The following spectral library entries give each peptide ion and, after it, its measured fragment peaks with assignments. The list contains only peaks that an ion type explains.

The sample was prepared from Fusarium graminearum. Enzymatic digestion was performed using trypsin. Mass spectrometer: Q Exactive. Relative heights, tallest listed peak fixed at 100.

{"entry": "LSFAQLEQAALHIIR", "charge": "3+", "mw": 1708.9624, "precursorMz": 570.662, "peaks": [[120.081, 100, "immonium F"], [173.129, 24, "a2"], [175.119, 22, "y1"], [191.118, 16, "int. FA-CO"], [200.103, 36, "int. AQ"], [201.124, 15, "b2"], [207.114, 21, "int. SF-CO"], [219.114, 11, "int. FA"], [235.108, 25, "int. SF"], [242.150, 10, "int. QL"], [269.677, 14, "y4++"], [288.204, 15, "y2"], [330.181, 22, "b3-H2O"], [347.174, 18, "int. FAQ"], [371.193, 11, "int. QLE"], [401.288, 21, "y3"], [435.271, 12, "int. ALHI"], [452.776, 14, "y8-NH3++"], [525.810, 12, "y9++"], [538.348, 50, "y4"], [582.349, 13, "y10++"], [637.375, 19, "y11-H2O++"], [637.872, 21, "y11-NH3++"], [651.432, 27, "y5"], [722.470, 51, "y6"], [793.508, 65, "y7"], [921.567, 53, "y8"], [1050.608, 68, "y9"], [1146.663, 9, "y10-NH3"], [1163.698, 40, "y10"]]}
P(correct): 99%

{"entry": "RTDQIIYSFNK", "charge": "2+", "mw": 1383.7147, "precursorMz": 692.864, "peaks": [[120.081, 78, "immonium F"], [129.103, 100, "y1-H2O"], [130.087, 28, "y1-NH3"], [136.076, 37, "immonium Y"], [147.113, 39, "y1"], [244.130, 29, "y2-NH3"], [251.103, 6, "int. YS"], [261.157, 60, "y2"], [364.209, 9, "b6++"], [373.184, 56, "b3"], [408.225, 19, "y3"], [495.258, 21, "y4"], [501.242, 22, "b4"], [586.332, 18, "a5"], [614.328, 49, "b5"], [658.320, 15, "y5"], [683.864, 7, "prec-H2O++"], [684.355, 22, "prec-NH3++"], [699.417, 22, "a6"], [710.384, 8, "b6-NH3"], [727.412, 64, "b6"], [771.406, 9, "y6"], [862.485, 20, "a7"], [890.477, 39, "b7"], [949.516, 17, "a8"], [959.501, 28, "b8-H2O"], [977.508, 50, "b8"], [1096.583, 44, "a9"], [1124.579, 36, "b9"], [1210.633, 11, "a10"], [1221.594, 6, "b10-NH3"], [1238.621, 24, "b10"]]}
P(correct): 99%

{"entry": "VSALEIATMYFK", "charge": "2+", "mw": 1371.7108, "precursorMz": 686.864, "peaks": [[120.081, 16, "immonium F"], [129.103, 14, "y1-H2O"], [130.087, 10, "y1-NH3"], [136.076, 11, "immonium Y"], [147.113, 24, "y1"], [157.134, 25, "int. AL-CO"], [159.077, 11, "int. SA"], [159.113, 31, "a2"], [169.098, 65, "b2-H2O"], [185.129, 22, "int. AL"], [187.108, 31, "b2"], [215.140, 11, "int. LE-CO"], [240.135, 100, "b3-H2O"], [243.135, 29, "int. LE"], [258.146, 35, "b3"], [272.161, 15, "int. SAL"], [286.175, 7, "int. IAT"], [294.182, 35, "y2"], [314.172, 15, "int. ALE"], [343.235, 12, "a4"], [371.231, 6, "b4"], [396.159, 8, "int. TMY"], [401.204, 19, "int. SALE"], [457.246, 36, "y3"], [467.199, 9, "int. ATMY"], [588.286, 24, "y4"], [689.335, 32, "y5"], [760.372, 57, "y6"], [873.456, 58, "y7"], [984.492, 8, "y8-H2O"], [1002.499, 60, "y8"], [1115.582, 21, "y9"], [1186.618, 17, "y10"], [1273.655, 16, "y11"]]}
P(correct): 99%

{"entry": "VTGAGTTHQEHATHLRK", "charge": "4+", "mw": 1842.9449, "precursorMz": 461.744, "peaks": [[129.103, 30, "y1-H2O"], [173.129, 66, "a2"], [201.124, 34, "b2"], [416.300, 18, "y3"], [431.756, 18, "y7++"], [486.914, 18, "y12+++"], [505.930, 39, "y13+++"], [529.614, 33, "y14+++"], [548.618, 51, "y15+++"], [551.798, 23, "y9-NH3++"], [553.359, 25, "y4"], [560.303, 21, "y9++"], [628.838, 52, "y10++"], [654.407, 57, "y5"], [679.363, 55, "y11++"], [725.444, 42, "y6"], [729.878, 30, "y12++"], [749.385, 23, "y13-H2O++"], [749.884, 27, "y13-NH3++"], [758.394, 100, "y13++"], [793.915, 34, "y14++"], [822.422, 35, "y15++"], [862.509, 34, "y7"], [991.535, 30, "y8"], [1119.598, 33, "y9"]]}
P(correct): 99%

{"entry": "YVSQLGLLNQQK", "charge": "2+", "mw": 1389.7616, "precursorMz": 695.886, "peaks": [[101.072, 5, "immonium Q"], [129.103, 8, "y1-H2O"], [136.076, 92, "immonium Y"], [147.113, 8, "y1"], [216.099, 33, "int. SQ"], [235.145, 100, "a2"], [243.109, 8, "int. NQ"], [257.161, 6, "y2-H2O"], [258.145, 6, "y2-NH3"], [263.140, 39, "b2"], [275.172, 6, "y2"], [315.168, 4, "int. VSQ"], [329.183, 9, "int. SQL"], [350.173, 5, "b3"], [385.220, 4, "y3-H2O"], [386.203, 16, "y3-NH3"], [403.228, 5, "y3"], [460.220, 4, "b4-H2O"], [478.230, 4, "b4"], [500.247, 7, "y4-NH3"], [517.275, 30, "y4"], [591.318, 4, "b5"], [630.360, 21, "y5"], [743.444, 11, "y6"], [783.438, 8, "y7-NH3"], [800.466, 68, "y7"], [896.521, 4, "y8-NH3"], [913.550, 36, "y8"], [1024.586, 6, "y9-NH3"], [1041.604, 4, "y9"], [1111.612, 4, "y10-NH3"], [1128.642, 41, "y10"]]}
P(correct): 99%